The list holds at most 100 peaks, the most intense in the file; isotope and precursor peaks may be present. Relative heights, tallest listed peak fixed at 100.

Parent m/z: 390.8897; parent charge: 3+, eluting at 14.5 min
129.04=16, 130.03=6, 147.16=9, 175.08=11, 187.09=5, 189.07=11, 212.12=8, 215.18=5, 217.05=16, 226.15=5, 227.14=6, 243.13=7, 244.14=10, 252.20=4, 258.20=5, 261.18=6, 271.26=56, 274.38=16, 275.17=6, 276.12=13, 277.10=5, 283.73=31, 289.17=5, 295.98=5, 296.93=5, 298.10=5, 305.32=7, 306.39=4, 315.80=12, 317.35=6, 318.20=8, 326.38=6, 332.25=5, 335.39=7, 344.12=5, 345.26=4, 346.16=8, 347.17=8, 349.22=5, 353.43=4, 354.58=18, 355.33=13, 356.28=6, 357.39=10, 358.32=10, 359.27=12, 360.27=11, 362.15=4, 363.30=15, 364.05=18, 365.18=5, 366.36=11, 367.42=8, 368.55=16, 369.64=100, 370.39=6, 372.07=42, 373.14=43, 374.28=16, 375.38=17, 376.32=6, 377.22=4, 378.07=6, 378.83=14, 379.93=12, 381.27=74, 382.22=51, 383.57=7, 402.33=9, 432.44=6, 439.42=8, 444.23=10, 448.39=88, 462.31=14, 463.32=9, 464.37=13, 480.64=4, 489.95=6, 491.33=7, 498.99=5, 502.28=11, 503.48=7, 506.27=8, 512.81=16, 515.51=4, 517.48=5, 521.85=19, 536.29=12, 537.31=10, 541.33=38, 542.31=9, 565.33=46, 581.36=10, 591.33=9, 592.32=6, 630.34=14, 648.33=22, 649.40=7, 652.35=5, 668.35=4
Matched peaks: 147.16: y1 +K, 244.14: y2 +P, 357.39: y3 +L, 444.23: y4 +S, 541.33: y5 +P, 271.26: y5^2, 448.39: y8^2 +PEK, 276.12: b2 +M[Oxidation]K, 373.14: b3 +P, 502.28: b4 +E, 630.34: b5 +K, 315.80: b5^2, 464.37: b8^2 +PSL, 512.81: b9^2 or y9^2, 374.28: b3 iso1, 542.31: y5 iso1
Plausible peptides: {"M[Oxidation]KPEKPSLPK": 0.99}
Formula: C52H91N13O15S
Calculated monoisotopic mass: 1169.6478 Da
Precursor error: -0.5 ppm
Protein: Death-inducer obliterator 1 (DIDO1, Q9BTC0)
Protein positions: 445-454
Taxon: Homo sapiens
Precursor neutral mass: 1169.647 Da
Stretches of unproven order: M1-K2

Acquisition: Source organism: Homo sapiens. The sample: strain: HEK293T; material: cells; treatment: bait: MALAT1-targeting guide RNA; method: CARPID proximity labelling, LC-MS/MS. Digest: trypsin. MS2 resolution: low (0.5 m/z tolerance).